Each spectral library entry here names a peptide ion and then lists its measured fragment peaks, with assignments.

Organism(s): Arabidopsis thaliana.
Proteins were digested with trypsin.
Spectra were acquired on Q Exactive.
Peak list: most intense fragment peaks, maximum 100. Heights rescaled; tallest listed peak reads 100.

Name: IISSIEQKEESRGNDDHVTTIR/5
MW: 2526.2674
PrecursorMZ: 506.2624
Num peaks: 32
363.721 20 y6(2+)
389.246 12 y3
421.234 19 y7(2+)
457.911 19
471.767 8
490.300 69 y4
511.315 7
543.592 9 y14(3+)
554.273 31
568.543 12
576.037 100
589.365 40 y5
604.303 21
622.971 54
628.978 13 y16(3+)
654.319 9
665.988 98
671.991 64 y17(3+)
685.846 10 y12(2+)
690.797 8
709.688 43 y18(3+)
716.459 9
730.833 15
738.688 41 y19(3+)
750.365 13 y13(2+)
767.718 48 y20(3+)
788.350 51
805.870 13 y14-H2O(2+)
814.883 38 y14(2+)
845.395 10
856.886 26
878.937 25 y15(2+)
Assignment confidence: very strong, 99%

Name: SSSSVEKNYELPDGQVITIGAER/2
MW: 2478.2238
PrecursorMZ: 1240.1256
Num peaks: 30
432.229 5 y4
545.312 2 y5
577.244 2 b6
646.353 8 y6
648.331 3
705.344 2 b7
759.437 4 y7
777.380 1
801.371 2 b8-H2O
819.385 7 b8
858.508 2 y8
880.445 2
952.005 7 y17(2+)
982.447 6 b9
1016.527 2 y18(2+)
1043.591 27 y10
1093.467 3 b10-H2O
1111.495 7 b10
1196.580 2 a11
1207.563 3 b11-NH3
1224.578 16 b11
1231.612 26 parent-NH3(2+)
1255.667 100 y12
1368.752 29 y13
1436.662 8 b13
1497.797 27 y14
1660.862 44 y15
1774.903 62 y16
1902.982 14 y17
2032.054 20 y18
Assignment confidence: very strong, 99%